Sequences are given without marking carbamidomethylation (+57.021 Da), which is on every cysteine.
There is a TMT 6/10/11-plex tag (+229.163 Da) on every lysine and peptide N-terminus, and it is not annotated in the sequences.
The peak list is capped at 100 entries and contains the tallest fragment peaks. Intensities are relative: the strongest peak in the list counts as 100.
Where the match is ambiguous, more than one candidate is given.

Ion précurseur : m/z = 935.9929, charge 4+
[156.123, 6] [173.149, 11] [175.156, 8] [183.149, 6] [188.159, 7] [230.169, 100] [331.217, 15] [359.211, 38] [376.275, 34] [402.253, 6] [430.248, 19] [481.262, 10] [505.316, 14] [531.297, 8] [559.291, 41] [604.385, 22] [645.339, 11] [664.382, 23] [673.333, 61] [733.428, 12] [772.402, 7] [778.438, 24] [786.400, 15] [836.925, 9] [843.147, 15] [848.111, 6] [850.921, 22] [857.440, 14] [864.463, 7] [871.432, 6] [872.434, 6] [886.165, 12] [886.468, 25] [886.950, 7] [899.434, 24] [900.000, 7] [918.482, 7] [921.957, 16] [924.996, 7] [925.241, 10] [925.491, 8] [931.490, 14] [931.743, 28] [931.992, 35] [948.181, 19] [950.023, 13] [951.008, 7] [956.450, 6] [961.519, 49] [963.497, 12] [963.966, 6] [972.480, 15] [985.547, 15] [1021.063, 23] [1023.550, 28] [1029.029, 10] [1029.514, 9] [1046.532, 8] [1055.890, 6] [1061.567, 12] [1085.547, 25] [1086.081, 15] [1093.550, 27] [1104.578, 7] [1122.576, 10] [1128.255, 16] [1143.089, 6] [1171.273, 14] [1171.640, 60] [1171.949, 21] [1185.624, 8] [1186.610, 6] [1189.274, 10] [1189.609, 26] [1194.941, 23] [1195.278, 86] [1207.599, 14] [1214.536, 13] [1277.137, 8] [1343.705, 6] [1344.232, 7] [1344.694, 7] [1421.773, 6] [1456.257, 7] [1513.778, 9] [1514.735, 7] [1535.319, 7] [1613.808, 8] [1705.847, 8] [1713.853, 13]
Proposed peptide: EAENPEGEEKEAATLEVERPLPMEVEK (very strong)
PTMs: only the fixed ones | Elemental formula: C153[13C]12H269N36[15N]3O56S | Calculated monoisotopic mass: 3739.9435 Da | Intensity explained: 64% | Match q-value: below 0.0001 | Taxon: Homo sapiens | Observed mass: 3739.942 Da | Order not shown by the fragments: P5-E6, P20-L21
What each peak is: 230.169 = tag ion; 331.217 = a1; 359.211 = b1; 376.275 = y1; 402.253 = a2; 430.248 = b2; 481.262 = y6++; 505.316 = y2; 531.297 = a3; 559.291 = b3; 604.385 = y3; 645.339 = a4; 664.382 = y9++; 673.333 = b4; 733.428 = y4; 778.438 = y11++; 786.400 = b10++; 843.147 = y18+++; 850.921 = b11++; 857.440 = b19+++; 864.463 = y5; 871.432 = a6; 872.434 = a6 M+1; 886.165 = y19+++; 899.434 = b6; 921.957 = b13++; 931.490 = p-H2O++++; 931.743 = p-NH3++++; 931.992 = p-NH3++++ M+1; 948.181 = y21+++; 950.023 = y14++; 956.450 = b7; 961.519 = y6; 963.966 = b14-NH3++; 972.480 = b14++; 985.547 = y15++; 1021.063 = y16++; 1023.550 = y23+++; 1029.029 = b15++; 1046.532 = b24+++; 1061.567 = y24+++; 1093.550 = b16++; 1104.578 = y25+++; 1122.576 = b26+++; 1128.255 = y26+++; 1143.089 = b17++; 1207.599 = b18++; 1214.536 = b9; 1277.137 = b19-NH3++; 1421.773 = y21++

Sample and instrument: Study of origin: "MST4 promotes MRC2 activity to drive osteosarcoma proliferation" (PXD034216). Sample: Homo sapiens. The sample: strain: SaOS-2; material: osteosarcoma cells; tmt mix: MST4 overexpression and empty vector control, three replicates each. The enzyme used for digestion was trypsin. Mass spectrometer: Orbitrap Fusion. Fragmentation method: HCD.